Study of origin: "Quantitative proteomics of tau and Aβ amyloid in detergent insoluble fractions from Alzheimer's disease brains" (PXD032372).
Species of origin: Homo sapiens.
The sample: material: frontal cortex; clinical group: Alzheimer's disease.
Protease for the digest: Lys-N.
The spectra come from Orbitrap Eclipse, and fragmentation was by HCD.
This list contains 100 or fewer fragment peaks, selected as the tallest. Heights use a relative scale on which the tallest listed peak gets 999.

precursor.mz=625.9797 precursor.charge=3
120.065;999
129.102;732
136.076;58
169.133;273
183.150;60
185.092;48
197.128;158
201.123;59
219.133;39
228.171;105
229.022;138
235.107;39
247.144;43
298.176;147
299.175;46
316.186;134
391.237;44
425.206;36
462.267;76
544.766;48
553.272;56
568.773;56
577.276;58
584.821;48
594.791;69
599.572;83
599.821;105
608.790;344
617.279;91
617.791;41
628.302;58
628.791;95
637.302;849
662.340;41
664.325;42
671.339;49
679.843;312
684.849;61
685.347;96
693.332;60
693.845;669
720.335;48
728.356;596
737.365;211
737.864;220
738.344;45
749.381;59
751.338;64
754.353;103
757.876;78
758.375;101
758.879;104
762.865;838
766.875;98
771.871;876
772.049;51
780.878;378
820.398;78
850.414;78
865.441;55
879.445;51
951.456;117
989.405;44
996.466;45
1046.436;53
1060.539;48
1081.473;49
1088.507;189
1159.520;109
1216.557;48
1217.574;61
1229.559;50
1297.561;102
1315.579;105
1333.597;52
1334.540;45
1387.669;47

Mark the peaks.
120.065 [y1 +T] | 219.133 [y2 +V] | 316.186 [y3 +P] | 228.171 [b2 +KV] | 391.237 [b3 +Y] | 462.267 [b4 +A] | 751.338 [b6 +C[Carbamidomethyl]E] | 850.414 [b7 +V] | 951.456 [b8 +T] | 1088.507 [b9 +H] | 544.766 [b9(2+)] | 1216.557 [b10 +Q] | 608.790 [b10(2+)] | 637.302 [b11(2+) +G] | 693.845 [b12(2+) +L] | 737.365 [b13(2+) +S] | 780.878 [b14(2+) +S] | 201.123 [y2-H2O] | 298.176 [y3-H2O] | 628.302 [b11-H2O(2+)] | 628.791 [b11-NH3(2+)] | 684.849 [b12-H2O(2+)] | 728.356 [b13-H2O(2+)] | 771.871 [b14-H2O(2+)] | 820.398 [b15-H2O(2+)] | 169.133 [int. PV-CO] | 185.092 [int. SP] | 197.128 [int. PV] | 235.107 [int. YA] | 136.076 [imm(Y)] | 685.347 [b12-H2O(2+) M+1] | 737.864 [b13(2+) M+1]

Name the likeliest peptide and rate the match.
KVYAC[Carbamidomethyl]EVTHQGLSSPVT
Assignment confidence: almost certain

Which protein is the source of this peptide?
Immunoglobulin kappa constant (IGKC, P01834), residues 83 to 99 (shared; other genes: 1).

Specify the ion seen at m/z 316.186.
At m/z 316.186: y3, corresponding to the last 3 residues (PVT), charge 1+.